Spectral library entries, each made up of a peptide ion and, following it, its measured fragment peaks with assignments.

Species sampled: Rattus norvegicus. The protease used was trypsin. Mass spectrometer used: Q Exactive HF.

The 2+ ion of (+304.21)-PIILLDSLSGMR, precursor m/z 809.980
110.071 3
120.081 10
136.076 4
175.119 7 y1
230.170 4
233.180 3
305.214 8 cleaved tag
323.225 3
348.256 3
451.320 6
487.356 4 a2
515.351 8 b2
628.435 9 b3
635.333 2
650.329 33 y6
675.399 2
741.520 8 b4
748.416 4
765.355 4 y7
854.604 3 b5
878.439 6 y8
969.630 7 b6
991.524 9 y9
1056.663 2 b7
1104.609 10 y10
1157.681 3
1217.694 4 y11
1314.746 9
1386.780 5
1389.791 5
1440.795 5
1443.806 8
1457.814 65
1461.827 72
1486.813 8
1496.861 2
1510.825 2
1600.943 3
1618.952 100 p
1724.973 5
Confidence: 99%